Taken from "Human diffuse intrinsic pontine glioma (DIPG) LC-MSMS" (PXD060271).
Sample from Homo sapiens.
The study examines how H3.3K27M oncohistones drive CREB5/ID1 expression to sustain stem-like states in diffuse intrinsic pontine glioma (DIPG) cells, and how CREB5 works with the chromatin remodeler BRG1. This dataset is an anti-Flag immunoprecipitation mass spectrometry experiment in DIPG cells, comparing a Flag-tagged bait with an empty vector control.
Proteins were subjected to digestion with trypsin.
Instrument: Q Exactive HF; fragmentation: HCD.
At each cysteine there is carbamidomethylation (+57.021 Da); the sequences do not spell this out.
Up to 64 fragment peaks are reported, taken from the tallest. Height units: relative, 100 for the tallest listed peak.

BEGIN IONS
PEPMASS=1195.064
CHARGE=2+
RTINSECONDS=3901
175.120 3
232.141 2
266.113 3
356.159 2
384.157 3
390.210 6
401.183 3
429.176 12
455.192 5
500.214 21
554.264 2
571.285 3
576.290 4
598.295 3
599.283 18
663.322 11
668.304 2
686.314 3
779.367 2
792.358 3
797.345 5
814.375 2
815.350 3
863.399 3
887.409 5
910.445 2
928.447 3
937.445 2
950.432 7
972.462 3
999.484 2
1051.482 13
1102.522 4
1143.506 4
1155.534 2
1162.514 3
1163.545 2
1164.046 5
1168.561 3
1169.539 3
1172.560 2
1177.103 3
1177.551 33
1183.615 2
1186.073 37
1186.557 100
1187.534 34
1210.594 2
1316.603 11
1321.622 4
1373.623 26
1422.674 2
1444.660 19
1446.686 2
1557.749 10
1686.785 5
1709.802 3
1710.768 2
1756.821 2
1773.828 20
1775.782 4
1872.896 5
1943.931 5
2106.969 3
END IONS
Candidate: no reliable match
Observed mass: 2388.113 Da